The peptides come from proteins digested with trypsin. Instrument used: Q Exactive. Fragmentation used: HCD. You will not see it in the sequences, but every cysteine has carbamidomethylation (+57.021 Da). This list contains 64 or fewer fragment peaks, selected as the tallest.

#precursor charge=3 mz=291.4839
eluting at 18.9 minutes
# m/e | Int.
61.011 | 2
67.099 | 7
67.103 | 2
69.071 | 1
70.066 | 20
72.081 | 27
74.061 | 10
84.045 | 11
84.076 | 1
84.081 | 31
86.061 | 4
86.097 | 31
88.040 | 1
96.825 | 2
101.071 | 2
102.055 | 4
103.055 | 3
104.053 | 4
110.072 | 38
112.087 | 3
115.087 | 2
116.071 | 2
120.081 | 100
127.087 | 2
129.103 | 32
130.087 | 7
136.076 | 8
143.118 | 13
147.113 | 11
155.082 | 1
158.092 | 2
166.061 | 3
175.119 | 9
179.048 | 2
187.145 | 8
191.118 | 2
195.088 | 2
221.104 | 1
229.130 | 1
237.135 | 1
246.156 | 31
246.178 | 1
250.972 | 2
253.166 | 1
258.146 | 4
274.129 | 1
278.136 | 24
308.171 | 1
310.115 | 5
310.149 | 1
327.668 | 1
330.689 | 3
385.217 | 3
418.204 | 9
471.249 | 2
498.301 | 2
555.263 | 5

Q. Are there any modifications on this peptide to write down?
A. None.

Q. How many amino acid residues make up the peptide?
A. The peptide is 8 residues long.

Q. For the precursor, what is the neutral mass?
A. 871.430 Da, obtained as 3 × (m/z − 1.00728).

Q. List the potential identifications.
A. FAVHGDAR, very strong, 98%

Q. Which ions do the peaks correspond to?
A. immonium F = 120.081, immonium H = 110.072, y2 = 246.156, immonium V = 72.081, y5(2+) = 278.136, y4 = 418.204, y1 = 175.119, internal HGD = 310.115, y5 = 555.263, immonium R-17 = 112.087, a2 = 191.118, internal HG = 195.088, y1-17 = 158.092, internal AVH = 308.171, immonium D = 88.040, internal VH = 237.135, y2-17 = 229.130, y6(2+) = 327.668